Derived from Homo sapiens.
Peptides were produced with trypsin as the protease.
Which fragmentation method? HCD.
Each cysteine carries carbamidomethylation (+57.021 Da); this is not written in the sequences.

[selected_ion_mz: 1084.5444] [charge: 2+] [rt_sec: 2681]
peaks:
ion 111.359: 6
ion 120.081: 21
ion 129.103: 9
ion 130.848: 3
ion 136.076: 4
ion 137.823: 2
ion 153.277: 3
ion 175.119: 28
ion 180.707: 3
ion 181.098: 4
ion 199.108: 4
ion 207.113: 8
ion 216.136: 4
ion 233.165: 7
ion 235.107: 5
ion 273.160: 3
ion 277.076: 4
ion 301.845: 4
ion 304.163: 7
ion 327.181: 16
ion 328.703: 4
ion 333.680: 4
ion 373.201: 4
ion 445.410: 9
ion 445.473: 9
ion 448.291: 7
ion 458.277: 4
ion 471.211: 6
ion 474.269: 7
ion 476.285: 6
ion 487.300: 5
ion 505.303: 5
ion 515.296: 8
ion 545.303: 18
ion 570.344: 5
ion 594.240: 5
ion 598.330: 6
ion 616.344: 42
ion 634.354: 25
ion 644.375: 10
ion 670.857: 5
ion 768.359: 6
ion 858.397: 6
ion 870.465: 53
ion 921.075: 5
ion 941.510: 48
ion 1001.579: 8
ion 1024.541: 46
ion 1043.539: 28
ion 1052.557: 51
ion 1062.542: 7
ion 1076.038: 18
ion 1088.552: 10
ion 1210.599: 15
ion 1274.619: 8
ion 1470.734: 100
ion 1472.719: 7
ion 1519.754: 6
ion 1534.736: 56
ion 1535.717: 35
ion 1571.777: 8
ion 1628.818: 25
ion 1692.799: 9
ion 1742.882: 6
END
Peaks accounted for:
120.081,immonium F
136.076,immonium Y
175.119,y1
199.108,b2-NH3
207.113,internal SF-CO
216.136,b2
235.107,internal SF
304.163,y2
448.291,a4
458.277,b4-H2O
474.269,y4
476.285,b4
515.296,b5-H2O
545.303,y5
594.240,internal PYWM(ox)
616.344,b6-H2O
634.354,b6
644.375,y6
870.465,y8
941.510,y9
1024.541,y10-CH4SO
1062.542,b9-H2O
1076.038,precursor-NH3^2+
1088.552,y10
1274.619,y11
1470.734,y13-CH4SO
1534.736,y13
1571.777,y14-CH4SO
1628.818,y15-CH4SO
1692.799,y15
Assignment: KSFIGTPYWM(ox)APEVAAVER (0.99)
PTMs: oxidation on M10
Bonds covered: 12 of 18
Source protein: Mitogen-activated protein kinase kinase kinase kinase 3 (MAP4K3, Q8IVH8)
Protein positions: 169-187
Protein's organism: Homo sapiens
Observed mass: 2167.074 Da
Residues whose order the peaks leave open: K1-S2, F3-I4, G5-T6, P7-Y8, P12-E13, A16-V17